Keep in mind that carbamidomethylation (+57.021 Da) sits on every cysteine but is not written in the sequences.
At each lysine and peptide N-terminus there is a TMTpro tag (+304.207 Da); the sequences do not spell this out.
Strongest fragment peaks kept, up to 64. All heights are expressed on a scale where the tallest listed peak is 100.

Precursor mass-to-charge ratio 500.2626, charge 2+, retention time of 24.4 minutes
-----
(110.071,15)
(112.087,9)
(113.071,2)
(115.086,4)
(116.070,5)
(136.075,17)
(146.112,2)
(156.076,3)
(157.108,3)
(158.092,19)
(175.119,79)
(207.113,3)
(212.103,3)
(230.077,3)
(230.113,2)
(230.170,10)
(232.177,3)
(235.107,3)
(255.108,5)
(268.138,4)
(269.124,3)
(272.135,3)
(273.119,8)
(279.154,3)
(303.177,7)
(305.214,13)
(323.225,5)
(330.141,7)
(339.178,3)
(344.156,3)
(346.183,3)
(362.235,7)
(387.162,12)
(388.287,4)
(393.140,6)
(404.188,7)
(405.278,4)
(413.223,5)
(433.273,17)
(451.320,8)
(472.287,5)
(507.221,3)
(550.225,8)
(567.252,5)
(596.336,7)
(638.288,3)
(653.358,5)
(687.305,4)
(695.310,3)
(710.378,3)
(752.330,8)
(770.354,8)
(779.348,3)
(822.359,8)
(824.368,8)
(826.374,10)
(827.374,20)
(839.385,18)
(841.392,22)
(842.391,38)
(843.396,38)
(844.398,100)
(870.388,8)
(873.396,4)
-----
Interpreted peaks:
112.087,Imm-R-NH3
136.075,Imm-Y
157.108,y1-H2O
158.092,y1-NH3
175.119,y1
230.077,GGD internal
272.135,y2-H2O
273.119,y2-NH3
305.214,intact tag
330.141,y3-NH3
362.235,b1
387.162,y4-NH3
393.140,YGGD internal
404.188,y4
405.278,a2
433.273,b2
550.225,y5-NH3
567.252,y5
596.336,b3
638.288,y6
653.358,b4
710.378,b5
Putative peptide: GAYGGDR (firm)
Matched intensity: 37%; Cleavages seen: 6 of 6; Species: Mus musculus; Observed mass: 998.511 Da; Order not fixed by the main ion series: none

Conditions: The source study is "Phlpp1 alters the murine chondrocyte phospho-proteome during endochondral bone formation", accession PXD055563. Species sampled: Mus musculus. Enzyme used for proteolysis: trypsin. Mass spectrometer used: Orbitrap Fusion Lumos.